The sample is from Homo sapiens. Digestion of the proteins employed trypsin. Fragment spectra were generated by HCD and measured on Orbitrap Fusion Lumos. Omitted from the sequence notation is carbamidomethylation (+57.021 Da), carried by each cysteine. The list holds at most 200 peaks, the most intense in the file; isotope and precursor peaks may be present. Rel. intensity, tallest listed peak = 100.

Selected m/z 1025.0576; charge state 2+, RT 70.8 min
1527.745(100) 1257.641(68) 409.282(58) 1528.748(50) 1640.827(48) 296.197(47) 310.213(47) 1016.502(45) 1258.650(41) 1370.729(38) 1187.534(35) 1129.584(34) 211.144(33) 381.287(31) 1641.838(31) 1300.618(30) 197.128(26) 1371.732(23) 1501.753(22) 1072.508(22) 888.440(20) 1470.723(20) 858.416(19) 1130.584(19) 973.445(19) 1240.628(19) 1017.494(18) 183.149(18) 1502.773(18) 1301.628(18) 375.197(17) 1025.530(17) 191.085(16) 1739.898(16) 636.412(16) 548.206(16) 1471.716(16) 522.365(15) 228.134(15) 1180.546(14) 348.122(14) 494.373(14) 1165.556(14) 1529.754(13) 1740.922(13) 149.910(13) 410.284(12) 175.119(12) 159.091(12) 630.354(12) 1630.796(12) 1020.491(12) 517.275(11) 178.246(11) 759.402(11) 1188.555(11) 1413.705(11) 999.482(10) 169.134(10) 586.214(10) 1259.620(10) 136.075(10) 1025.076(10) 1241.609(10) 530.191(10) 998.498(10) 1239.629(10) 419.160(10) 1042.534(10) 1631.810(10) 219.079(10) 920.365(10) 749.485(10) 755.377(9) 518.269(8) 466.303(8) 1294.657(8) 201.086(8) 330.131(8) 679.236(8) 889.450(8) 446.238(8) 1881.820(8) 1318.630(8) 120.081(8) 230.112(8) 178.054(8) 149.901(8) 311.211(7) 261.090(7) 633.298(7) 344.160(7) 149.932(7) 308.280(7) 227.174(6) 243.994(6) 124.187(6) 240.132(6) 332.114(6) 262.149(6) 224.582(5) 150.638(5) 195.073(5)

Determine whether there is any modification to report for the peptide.
Yes, the peptide has a heavy SILAC label on K19.

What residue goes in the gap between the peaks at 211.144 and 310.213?
The difference is 99.069, which corresponds to valine (V), residue mass 99.068.

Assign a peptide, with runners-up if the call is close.
LPVVIGGLLDVDCSEDVIK[Label:13C(6)15N(2)]
Certainty: 99%

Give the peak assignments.
183.149 [a2]; 211.144 [b2]; 228.134 [int IGG]; 296.197 [int PVV]; 310.213 [b3]; 330.131 [int DVD]; 381.287 [a4]; 409.282 [b4]; 410.284 [b4 isotope]; 466.303 [int PVVIG]; 494.373 [a5]; 522.365 [b5]; 636.412 [b7]; 749.485 [b8]; 755.377 [y14-H2O^2]; 858.416 [y7]; 973.445 [y8]; 1072.508 [y9]; 1187.534 [y10]; 1300.618 [y11]; 1301.628 [y11 isotope]; 1413.705 [y12]; 1470.723 [y13]; 1471.716 [y13 isotope]; 1527.745 [y14]; 1528.748 [y14 isotope]; 1529.754 [y14 2nd isotope]; 1640.827 [y15]; 1641.838 [y15 isotope]; 1739.898 [y16]

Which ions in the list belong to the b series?
b2, b3, b4, b5, b7 and b8.